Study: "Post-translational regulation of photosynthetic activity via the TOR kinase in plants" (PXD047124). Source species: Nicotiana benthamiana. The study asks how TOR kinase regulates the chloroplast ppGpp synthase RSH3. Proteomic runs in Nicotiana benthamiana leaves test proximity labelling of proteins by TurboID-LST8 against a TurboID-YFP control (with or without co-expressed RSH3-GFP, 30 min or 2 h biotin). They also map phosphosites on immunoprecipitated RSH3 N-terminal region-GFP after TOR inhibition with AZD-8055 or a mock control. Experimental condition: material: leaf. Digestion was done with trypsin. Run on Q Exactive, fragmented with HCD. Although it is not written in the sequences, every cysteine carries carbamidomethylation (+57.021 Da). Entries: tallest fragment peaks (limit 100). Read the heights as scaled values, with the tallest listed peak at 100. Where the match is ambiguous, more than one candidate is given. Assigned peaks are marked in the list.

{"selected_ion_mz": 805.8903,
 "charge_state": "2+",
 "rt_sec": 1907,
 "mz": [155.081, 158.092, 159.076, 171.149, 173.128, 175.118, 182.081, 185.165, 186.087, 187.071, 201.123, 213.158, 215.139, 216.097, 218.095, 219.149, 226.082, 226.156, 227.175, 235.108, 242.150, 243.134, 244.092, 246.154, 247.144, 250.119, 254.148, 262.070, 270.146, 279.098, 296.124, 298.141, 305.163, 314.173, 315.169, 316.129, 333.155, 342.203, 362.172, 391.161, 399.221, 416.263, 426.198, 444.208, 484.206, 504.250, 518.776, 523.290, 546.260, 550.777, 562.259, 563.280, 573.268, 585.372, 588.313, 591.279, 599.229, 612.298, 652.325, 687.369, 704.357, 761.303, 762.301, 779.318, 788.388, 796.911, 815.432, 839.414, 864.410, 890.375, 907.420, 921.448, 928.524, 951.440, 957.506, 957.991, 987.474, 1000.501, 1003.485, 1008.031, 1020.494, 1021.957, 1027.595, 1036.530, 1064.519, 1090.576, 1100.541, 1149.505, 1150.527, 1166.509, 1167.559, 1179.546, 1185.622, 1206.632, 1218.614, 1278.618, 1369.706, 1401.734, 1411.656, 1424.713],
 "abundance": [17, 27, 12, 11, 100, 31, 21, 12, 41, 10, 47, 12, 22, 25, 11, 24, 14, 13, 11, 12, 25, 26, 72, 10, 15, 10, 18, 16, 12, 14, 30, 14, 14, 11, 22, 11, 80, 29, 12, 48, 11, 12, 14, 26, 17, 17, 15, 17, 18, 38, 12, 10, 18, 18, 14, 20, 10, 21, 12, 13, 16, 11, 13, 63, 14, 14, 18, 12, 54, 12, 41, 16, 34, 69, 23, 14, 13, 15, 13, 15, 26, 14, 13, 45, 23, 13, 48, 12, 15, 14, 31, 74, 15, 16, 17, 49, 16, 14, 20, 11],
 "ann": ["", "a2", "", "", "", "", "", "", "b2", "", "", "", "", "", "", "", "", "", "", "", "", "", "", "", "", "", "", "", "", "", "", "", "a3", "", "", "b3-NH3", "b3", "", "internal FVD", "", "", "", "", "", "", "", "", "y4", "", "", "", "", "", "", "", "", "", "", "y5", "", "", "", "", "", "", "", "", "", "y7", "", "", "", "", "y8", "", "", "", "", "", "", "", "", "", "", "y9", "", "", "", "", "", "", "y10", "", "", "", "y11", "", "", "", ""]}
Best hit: NAFVDISPDETFQK (confidence 0.99)
Mods: none; Backbone bonds with an ion: 8 of 13; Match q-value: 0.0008